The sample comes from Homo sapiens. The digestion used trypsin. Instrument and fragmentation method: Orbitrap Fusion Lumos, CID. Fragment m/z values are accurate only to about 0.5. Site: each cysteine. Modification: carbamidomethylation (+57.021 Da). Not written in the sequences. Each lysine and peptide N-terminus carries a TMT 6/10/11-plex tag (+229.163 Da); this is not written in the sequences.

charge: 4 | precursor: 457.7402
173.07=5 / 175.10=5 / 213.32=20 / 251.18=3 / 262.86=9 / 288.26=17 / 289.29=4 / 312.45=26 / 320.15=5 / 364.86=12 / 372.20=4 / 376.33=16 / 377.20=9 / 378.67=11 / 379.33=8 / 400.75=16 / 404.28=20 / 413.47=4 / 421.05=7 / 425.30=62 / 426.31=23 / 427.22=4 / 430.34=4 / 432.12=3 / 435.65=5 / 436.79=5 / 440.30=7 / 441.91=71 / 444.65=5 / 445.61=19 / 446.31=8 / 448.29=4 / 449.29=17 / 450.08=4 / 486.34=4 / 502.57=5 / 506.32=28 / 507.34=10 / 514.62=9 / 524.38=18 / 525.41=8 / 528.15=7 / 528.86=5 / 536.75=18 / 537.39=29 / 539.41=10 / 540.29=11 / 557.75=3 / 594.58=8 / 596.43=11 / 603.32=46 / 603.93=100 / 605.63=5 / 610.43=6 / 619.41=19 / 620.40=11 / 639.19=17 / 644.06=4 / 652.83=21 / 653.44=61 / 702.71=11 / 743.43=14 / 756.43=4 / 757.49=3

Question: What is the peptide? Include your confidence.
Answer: FELHCSSDVVHIR
Confidence in the match: almost certain
Next best: none found

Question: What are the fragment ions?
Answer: 175.10 y1, 213.32 y3++, 262.86 y4++, 288.26 y2, 312.45 y5++, 378.67 b4++, 404.28 y7-H2O++ or y10+++, 413.47 y7++, 425.30 y3, 426.31 y3 iso1, 441.91 y11+++, 506.32 b2, 514.62 b11+++, 524.38 y4, 525.41 y4 iso1, 536.75 y9++ or b7-H2O++, 596.43 y10-H2O++, 603.32 b8++, 619.41 b3, 652.83 b9++ or y11-H2O++, 702.71 b10++, 756.43 b4

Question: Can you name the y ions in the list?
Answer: y1, y2, y3, y4, y5, y7 and y11.

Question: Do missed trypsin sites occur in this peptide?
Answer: Count: 0.

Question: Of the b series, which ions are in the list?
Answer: b2, b3, b4, b8, b10 and b11.